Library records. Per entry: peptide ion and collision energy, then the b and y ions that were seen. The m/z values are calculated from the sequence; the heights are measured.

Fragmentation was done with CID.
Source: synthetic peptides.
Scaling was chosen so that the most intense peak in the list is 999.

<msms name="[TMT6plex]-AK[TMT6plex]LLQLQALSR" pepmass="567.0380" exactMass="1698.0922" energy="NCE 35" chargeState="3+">
<mz>771.549 662.939 506.850 627.421 442.820 386.278 719.482 815.473 687.415 699.953 762.997 329.736 574.331 446.272 928.557 175.119 375.235 1041.641 262.151 301.207 884.633 658.465 1012.692 1125.776</mz>
<relInt>999 764 661 617 455 397 264 220 206 191 176 118 103 88 88 44 44 44 29 29 29 15 15 15</relInt>
<label>"b_3" "b_8²⁺" "b_5²⁺" "b_7²⁺" "b_4²⁺" "b_3²⁺" "b_9²⁺" "y_7" "y_6" "y_10²⁺" "b_10²⁺" "b_2²⁺" "y_5" "y_4" "y_8" "y_1" "y_3" "y_9" "y_2" "b_1" "b_4" "b_2" "b_5" "b_6"</label>
</msms>

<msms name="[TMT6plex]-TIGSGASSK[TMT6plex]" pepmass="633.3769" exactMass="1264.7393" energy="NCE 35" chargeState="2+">
<mz>822.452 935.536 331.218 376.276 678.398 444.302 765.430 550.340 588.355 501.323 463.308 716.414 621.377 803.446 890.478 645.377 468.272</mz>
<relInt>999 659 490 390 380 350 320 300 290 260 250 220 160 150 140 90 30</relInt>
<label>"y_7" "y_8" "b_1" "y_1" "y_5" "b_2" "y_6" "y_3" "b_4" "b_3" "y_2" "b_6" "y_4" "b_7" "b_8" "b_5" "y_8²⁺"</label>
</msms>

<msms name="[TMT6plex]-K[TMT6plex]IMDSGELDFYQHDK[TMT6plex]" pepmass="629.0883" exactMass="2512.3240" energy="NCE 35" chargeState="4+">
<mz>724.397 376.276 797.931 491.303 473.793 943.492 713.359 879.463 610.341 675.017 756.420 314.684 784.383 475.240 666.883 460.245 591.293 350.760 416.280 517.309 545.820 587.428 647.835 740.867 841.897 294.218 378.714 523.258 561.600 605.280 700.512</mz>
<relInt>999 230 190 180 170 140 120 120 110 100 80 70 60 50 50 30 30 20 20 20 20 20 20 20 20 10 10 10 10 10 10</relInt>
<label>"b_9²⁺" "y_1" "b_10²⁺" "y_2" "b_4²⁺" "b_12²⁺" "b_14³⁺" "b_11²⁺" "b_7²⁺" "b_13³⁺" "y_4" "y_3²⁺" "y_11²⁺" "y_9³⁺" "b_8²⁺" "y_5²⁺" "y_7²⁺" "b_2²⁺" "b_3²⁺" "b_5²⁺" "b_6²⁺" "b_1" "y_8²⁺" "y_10²⁺" "y_12²⁺" "b_1²⁺" "y_4²⁺" "y_11³⁺" "y_12³⁺" "y_13³⁺" "b_2"</label>
</msms>

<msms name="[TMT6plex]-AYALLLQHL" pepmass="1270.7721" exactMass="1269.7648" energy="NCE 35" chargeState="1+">
<mz>1002.619 761.476 874.560 1139.677 648.392 535.308 464.271 970.572 736.472 807.509 623.388 510.303</mz>
<relInt>999 729 689 669 380 180 70 60 40 30 20 10</relInt>
<label>"b_7" "b_5" "b_6" "b_8" "b_4" "b_3" "b_2" "y_8" "y_6" "y_7" "y_5" "y_4"</label>
</msms>

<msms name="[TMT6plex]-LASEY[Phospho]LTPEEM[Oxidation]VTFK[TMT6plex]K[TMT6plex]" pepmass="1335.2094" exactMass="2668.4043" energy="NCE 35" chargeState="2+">
<mz>1582.891 733.534 1087.527 981.650 1313.623 986.480 1164.086 1683.939 880.602 1227.754 630.366 873.396 1080.718 1442.665 1356.796 1147.575 414.291 1688.769 1128.567 1797.023 1020.530 501.323 791.949 376.276 1589.701 842.473 899.015 1789.817 1936.885 1184.580 1485.839</mz>
<relInt>999 519 470 350 290 280 270 250 230 230 210 210 140 140 130 120 100 100 90 90 70 60 60 40 40 30 30 30 30 20 20</relInt>
<label>"y_9" "y_2" "b_7" "y_4" "b_9" "b_6" "y_15²⁺" "y_10" "y_3" "y_6" "b_4" "b_5" "y_5" "b_10" "y_7" "b_15²⁺" "b_2" "b_12" "y_14²⁺" "y_11" "y_12²⁺" "b_3" "y_9²⁺" "y_1" "b_11" "y_10²⁺" "y_11²⁺" "b_13" "b_14" "b_8" "y_8"</label>
</msms>

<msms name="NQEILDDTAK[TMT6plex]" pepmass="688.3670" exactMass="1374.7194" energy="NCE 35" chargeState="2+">
<mz>376.276 891.498 778.414 485.235 447.313 631.346 1000.458 598.320 372.151 548.361 243.109 663.387 1004.583 929.421 1133.625 713.346 828.373 567.316 502.795</mz>
<relInt>999 989 609 519 500 420 400 390 320 270 260 260 250 240 220 180 160 40 30</relInt>
<label>"y_1" "y_6" "y_5" "b_4" "y_2" "y_9²⁺" "b_9" "b_5" "b_3" "y_3" "b_2" "y_4" "y_7" "b_8" "y_8" "b_6" "b_7" "y_8²⁺" "y_7²⁺"</label>
</msms>

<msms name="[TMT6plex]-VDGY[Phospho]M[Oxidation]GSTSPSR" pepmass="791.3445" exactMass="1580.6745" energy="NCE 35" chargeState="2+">
<mz>444.266 1138.423 359.204 744.317 446.236 329.239 1253.450 634.315 691.337 547.283 891.352 1407.570 948.374 1136.453 501.287 838.372 1223.485 262.151 346.172 627.229 1035.406 1081.402 569.715</mz>
<relInt>999 619 270 240 200 160 160 120 120 80 80 80 60 60 50 50 50 40 30 30 20 20 10</relInt>
<label>"b_2" "y_10" "y_3" "b_4" "y_4" "b_1" "y_11" "y_6" "y_7" "y_5" "b_5" "b_11" "b_6" "b_8" "b_3" "y_8" "b_9" "y_2" "y_7²⁺" "y_11²⁺" "b_7" "y_9" "y_10²⁺"</label>
</msms>

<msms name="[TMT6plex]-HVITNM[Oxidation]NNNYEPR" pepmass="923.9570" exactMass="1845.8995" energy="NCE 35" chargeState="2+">
<mz>906.406 1575.742 367.229 466.298 579.382 794.472 836.901 1268.532 680.429 792.363 1381.616</mz>
<relInt>999 500 333 333 333 333 333 333 166 166 166</relInt>
<label>"y_7" "b_11" "b_1" "b_2" "b_3" "b_5" "b_12²⁺" "y_10" "b_4" "y_6" "y_11"</label>
</msms>

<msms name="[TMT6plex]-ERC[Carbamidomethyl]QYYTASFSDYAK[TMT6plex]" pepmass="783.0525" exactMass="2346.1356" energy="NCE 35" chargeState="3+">
<mz>869.391 812.435 610.376 694.827 651.311 768.361 725.403 376.276 447.313 986.441 1046.536 565.269 615.792 959.504 483.737 803.403 811.877 950.922 994.972 402.205 609.814 691.346 1117.573 1129.530 359.213 675.345 966.466 1218.620 1388.647</mz>
<relInt>999 636 575 575 484 394 303 272 272 272 151 121 121 121 91 91 91 91 91 61 61 61 61 61 30 30 30 30 30</relInt>
<label>"b_12²⁺" "y_5" "y_3" "b_9²⁺" "b_8²⁺" "b_10²⁺" "y_4" "y_1" "y_2" "b_14²⁺" "y_7" "b_6²⁺" "b_7²⁺" "y_6" "b_5²⁺" "b_4" "b_11²⁺" "b_13²⁺" "y_14²⁺" "b_4²⁺" "y_9²⁺" "y_10²⁺" "y_8" "b_6" "b_1" "b_3" "b_5" "y_9" "b_9"</label>
</msms>

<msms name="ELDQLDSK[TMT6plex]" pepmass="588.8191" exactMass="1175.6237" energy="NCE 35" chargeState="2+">
<mz>578.335 376.276 463.308 467.756 691.419 714.330 486.219 599.304 934.504 801.362 819.477 410.242 524.298 358.161 243.134</mz>
<relInt>999 573 558 470 338 162 132 118 103 88 88 59 59 44 29</relInt>
<label>"y_3" "y_1" "y_2" "y_6²⁺" "y_4" "b_6" "b_4" "b_5" "y_6" "b_7" "y_5" "y_5²⁺" "y_7²⁺" "b_3" "b_2"</label>
</msms>

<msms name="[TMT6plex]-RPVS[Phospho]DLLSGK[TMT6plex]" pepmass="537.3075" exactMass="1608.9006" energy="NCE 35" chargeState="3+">
<mz>489.255 520.329 432.713 433.297 633.413 746.497 376.276 545.797 483.324 386.271 514.765 861.524 375.199 749.391 589.313 291.700 582.393 612.826 617.823 431.266 242.166 564.299 1028.523 317.210 977.502</mz>
<relInt>999 989 619 559 509 350 310 290 240 100 90 90 70 70 60 50 40 40 40 30 20 20 20 10 10</relInt>
<label>"b_6²⁺" "y_3" "b_5²⁺" "y_2" "y_4" "y_5" "y_1" "b_7²⁺" "b_2" "b_1" "y_7²⁺" "y_6" "b_4²⁺" "b_4" "b_8²⁺" "b_3²⁺" "b_3" "y_9²⁺" "b_9²⁺" "y_6²⁺" "b_2²⁺" "y_8²⁺" "y_7" "y_4²⁺" "b_6"</label>
</msms>

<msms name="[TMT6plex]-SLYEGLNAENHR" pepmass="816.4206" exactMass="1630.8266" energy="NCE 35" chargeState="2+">
<mz>910.449 722.392 729.365 1202.555 1206.620 430.286 740.343 593.350 1039.492 1457.722 1006.541 426.221 1315.639 1320.663 317.202 892.498 779.414 1077.578 626.300 853.427 555.263 601.781 658.323 520.249 312.178 427.217 370.675 455.728</mz>
<relInt>999 900 362 362 362 351 340 318 307 263 252 241 230 187 176 176 165 143 121 121 77 66 66 44 33 33 22 22</relInt>
<label>"y_8" "b_4" "b_11²⁺" "y_10" "b_9" "b_2" "y_6" "b_3" "y_9" "b_11" "b_7" "y_3" "y_11" "b_10" "b_1" "b_6" "b_5" "b_8" "y_5" "y_7" "y_4" "y_10²⁺" "y_11²⁺" "y_9²⁺" "y_2" "y_7²⁺" "y_6²⁺" "y_8²⁺"</label>
</msms>

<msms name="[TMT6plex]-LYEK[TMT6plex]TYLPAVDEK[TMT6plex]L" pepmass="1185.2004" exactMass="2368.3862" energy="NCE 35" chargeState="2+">
<mz>1000.588 1369.813 1119.653 618.402 1751.998 876.503 868.024 1014.077 992.618 1256.729 489.360 1113.672 1377.783 1636.971 733.429 1537.903 832.498 1276.735 635.360 1735.041 1864.083 506.318 1881.041 733.937 769.455 903.535 941.024 1093.666 685.410 343.254 818.989 1466.866</mz>
<relInt>999 939 559 420 410 290 220 220 200 190 150 150 140 140 110 110 100 100 80 80 80 60 60 50 50 50 50 50 30 20 10 10</relInt>
<label>"y_7" "b_7" "b_13²⁺" "y_3" "b_11" "b_11²⁺" "y_11²⁺" "y_13²⁺" "b_4" "b_6" "y_2" "y_8" "y_10" "b_10" "y_4" "b_9" "y_5" "y_9" "b_3" "y_11" "y_12" "b_2" "b_12" "b_8²⁺" "b_9²⁺" "y_6" "b_12²⁺" "b_5" "b_7²⁺" "b_1" "b_10²⁺" "b_8"</label>
</msms>

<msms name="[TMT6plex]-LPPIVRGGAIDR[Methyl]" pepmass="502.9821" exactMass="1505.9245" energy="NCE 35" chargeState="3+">
<mz>659.906 582.846 343.254 602.326 189.135 650.444 453.310 545.304 440.307 488.283 481.821 749.512 429.251 417.246 534.320 304.162 379.717 485.793 537.360 1090.693 1164.685</mz>
<relInt>999 689 549 430 390 230 160 140 80 80 70 50 40 30 30 20 20 20 20 20 20</relInt>
<label>"b_11²⁺" "y_11²⁺" "b_1" "y_6" "y_1" "b_4" "b_6²⁺" "y_5" "b_2" "y_4" "b_7²⁺" "b_5" "y_8²⁺" "y_3" "y_10²⁺" "y_2" "y_7²⁺" "y_9²⁺" "b_3" "b_9" "y_11"</label>
</msms>